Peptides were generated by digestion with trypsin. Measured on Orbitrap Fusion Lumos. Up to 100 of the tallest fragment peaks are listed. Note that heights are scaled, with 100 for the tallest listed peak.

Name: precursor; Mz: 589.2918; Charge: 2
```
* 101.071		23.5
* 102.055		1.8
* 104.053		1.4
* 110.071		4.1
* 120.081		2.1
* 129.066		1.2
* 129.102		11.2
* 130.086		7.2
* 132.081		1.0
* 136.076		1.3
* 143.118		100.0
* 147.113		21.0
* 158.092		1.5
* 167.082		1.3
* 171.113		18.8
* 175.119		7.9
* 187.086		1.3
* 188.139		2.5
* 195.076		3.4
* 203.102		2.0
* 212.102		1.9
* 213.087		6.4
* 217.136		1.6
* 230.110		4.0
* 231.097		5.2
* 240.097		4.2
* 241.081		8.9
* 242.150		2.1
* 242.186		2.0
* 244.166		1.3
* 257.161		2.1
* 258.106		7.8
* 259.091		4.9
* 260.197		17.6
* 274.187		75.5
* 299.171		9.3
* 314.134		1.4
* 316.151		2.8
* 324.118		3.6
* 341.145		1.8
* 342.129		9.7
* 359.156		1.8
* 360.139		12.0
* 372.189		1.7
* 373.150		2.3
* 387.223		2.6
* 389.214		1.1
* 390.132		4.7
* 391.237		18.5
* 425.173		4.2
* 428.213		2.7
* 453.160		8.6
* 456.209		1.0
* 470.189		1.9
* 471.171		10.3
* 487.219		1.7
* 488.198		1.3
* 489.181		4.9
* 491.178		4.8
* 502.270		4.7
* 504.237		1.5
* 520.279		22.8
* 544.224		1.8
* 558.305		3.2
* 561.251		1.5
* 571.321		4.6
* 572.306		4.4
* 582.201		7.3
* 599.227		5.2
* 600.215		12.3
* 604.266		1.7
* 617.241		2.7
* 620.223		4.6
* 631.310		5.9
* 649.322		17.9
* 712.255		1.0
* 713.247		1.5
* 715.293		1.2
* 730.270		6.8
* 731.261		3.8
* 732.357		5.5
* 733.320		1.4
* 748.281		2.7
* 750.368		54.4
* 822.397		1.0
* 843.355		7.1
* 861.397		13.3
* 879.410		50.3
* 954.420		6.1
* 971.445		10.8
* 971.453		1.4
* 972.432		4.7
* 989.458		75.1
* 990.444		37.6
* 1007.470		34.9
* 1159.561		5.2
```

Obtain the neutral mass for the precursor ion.
The neutral mass is 1176.569 Da, from (m/z − 1.00728) × 2.

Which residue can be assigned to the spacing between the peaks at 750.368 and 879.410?
Spacing 129.042 -> glutamate (E), residue mass 129.043.

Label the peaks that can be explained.
a2 143.12; y8-H2O 989.46; y6 750.37; y7 879.41; y8-NH3 990.44; y8 1007.47; imm Q 101.07; y4 520.28; y1 147.11; b2 171.11; y3 391.24; y5 649.32; y2 260.20; y7-H2O 861.40; ETE internal 360.14; y1-H2O 129.10; ETE-H2O internal 342.13; b3 299.17; EE-H2O internal 241.08; QE internal 258.11; y1-NH3 130.09; ET-H2O internal 213.09; y5-H2O 631.31; y6-H2O 732.36; ET internal 231.10; ETEE internal 489.18; EE internal 259.09; TEEM internal 491.18; EEM internal 390.13; y4-H2O 502.27; QE-H2O internal 240.10; b4 428.21; IQ internal 242.15; y2-H2O 242.19; ET-CO internal 203.10; QET internal 359.16; QET-H2O internal 341.15; imm E 102.06; y8++ 504.24; imm M 104.05; QETE internal 488.20

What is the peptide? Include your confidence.
GIQETEEMLK (prob. 0.99)

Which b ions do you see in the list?
b2, b3 and b4.